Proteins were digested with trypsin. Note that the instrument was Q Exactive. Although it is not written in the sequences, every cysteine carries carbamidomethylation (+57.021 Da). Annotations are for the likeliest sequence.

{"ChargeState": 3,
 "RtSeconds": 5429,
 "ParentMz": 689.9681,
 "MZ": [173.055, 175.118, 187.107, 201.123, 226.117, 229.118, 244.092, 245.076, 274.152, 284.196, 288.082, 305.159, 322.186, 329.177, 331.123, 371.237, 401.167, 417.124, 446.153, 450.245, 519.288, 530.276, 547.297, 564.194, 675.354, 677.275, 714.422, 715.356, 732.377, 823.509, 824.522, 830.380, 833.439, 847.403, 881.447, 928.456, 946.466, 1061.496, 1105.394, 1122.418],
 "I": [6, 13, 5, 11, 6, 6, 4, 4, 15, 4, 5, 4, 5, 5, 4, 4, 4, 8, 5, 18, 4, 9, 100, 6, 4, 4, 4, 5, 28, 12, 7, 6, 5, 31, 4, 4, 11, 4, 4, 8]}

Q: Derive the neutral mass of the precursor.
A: It comes to 2066.882 Da, via (m/z − 1.00728) × 3.

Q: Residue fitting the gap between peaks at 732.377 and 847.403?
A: Gap 115.026: aspartate (D), residue mass 115.027.

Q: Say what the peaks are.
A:
m/z 175.118: y1+ +R
m/z 322.186: y2+ +F
m/z 450.245: y4+ +GA
m/z 547.297: y5+ +P
m/z 274.152: y5++
m/z 675.354: y6+ +Q
m/z 732.377: y7+ +G
m/z 847.403: y8+ +D
m/z 946.466: y9+ +V
m/z 1061.496: y10+ +D
m/z 229.118: b2+ +ID
m/z 401.167: b4+ +GD
m/z 677.275: b6+ +EF
m/z 1122.418: b10+
m/z 305.159: y2-NH3+
m/z 530.276: y5-NH3+
m/z 715.356: y7-NH3+
m/z 830.380: y8-NH3+
m/z 928.456: y9-H2O+
m/z 1105.394: b10-NH3+
m/z 201.123: a2+
m/z 173.055: int DG
m/z 226.117: int QP
m/z 244.092: int NE
m/z 245.076: int DE
m/z 288.082: int DGD
m/z 331.123: int SNE
m/z 417.124: int DGDE
m/z 446.153: int SNED

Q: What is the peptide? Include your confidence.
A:
#1 IDGDEFSNEDVDGQPGAFR	0.99